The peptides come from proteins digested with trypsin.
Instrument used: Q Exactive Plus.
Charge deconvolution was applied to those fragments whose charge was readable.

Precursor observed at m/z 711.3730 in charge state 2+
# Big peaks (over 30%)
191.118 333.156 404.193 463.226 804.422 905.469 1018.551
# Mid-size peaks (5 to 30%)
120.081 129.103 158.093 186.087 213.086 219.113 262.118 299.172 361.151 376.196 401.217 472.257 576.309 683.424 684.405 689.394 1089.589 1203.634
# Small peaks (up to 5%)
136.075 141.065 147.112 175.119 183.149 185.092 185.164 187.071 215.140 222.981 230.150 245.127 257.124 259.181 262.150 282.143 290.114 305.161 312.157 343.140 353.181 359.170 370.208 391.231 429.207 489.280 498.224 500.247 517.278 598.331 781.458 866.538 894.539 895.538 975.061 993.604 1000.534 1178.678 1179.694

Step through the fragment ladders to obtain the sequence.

The precursor ion (m/z 711.3730, charge 2+) has a neutral mass of 1420.731 Da.

We read the y series from the C-terminus, starting from water plus a proton (19.018):
y1 175.119: +156.101 = R
y2 262.150: +87.031 = S
y3 376.196: +114.046 = N
y4 463.226: +87.030 = S
y5 576.309: +113.083 = L/I
y6 689.394: +113.085 = L/I
y7 804.422: +115.028 = D
y8 905.469: +101.047 = T
y9 1018.551: +113.082 = L/I
y10 1089.589: +71.038 = A
y11 1203.634: +114.045 = N
Mass difference, last y ion to MH+: 218.10 = perhaps A + F (order unknown)

Reading the b ions from the N-terminus, with a proton (1.007) as the start:
b2 219.113: +218.106 = perhaps A + F (order unknown)
b3 333.156: +114.043 = N
b4 404.193: +71.037 = A
b5 517.278: +113.085 = L/I

Together the steps give [218.106 Da]NALTDLLSNSR, with each open stretch written as its mass. L is written for L/I.

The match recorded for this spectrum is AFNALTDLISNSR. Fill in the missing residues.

AF accounts for the 218.106 gap (calc. 218.106).
Whole peptide: calculated 1420.731 Da, measured 1420.731.

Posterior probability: 99%
What each peak is:
* 120.081 = imm. F
* 158.093 = y1-17
* 175.119 = y1
* 186.087 = internal-NA
* 191.118 = a2
* 215.140 = internal-LT
* 219.113 = b2
* 245.127 = y2-17
* 262.118 = internal-FN
* 262.150 = y2
* 299.172 = internal-NAL
* 305.161 = a3
* 333.156 = b3
* 359.170 = y3-17
* 376.196 = y3
* 404.193 = b4
* 463.226 = y4
* 489.280 = a5
* 500.247 = b5-17
* 517.278 = b5
* 576.309 = y5
* 689.394 = y6
* 804.422 = y7
* 905.469 = y8
* 1000.534 = y9-18
* 1018.551 = y9
* 1089.589 = y10
* 1203.634 = y11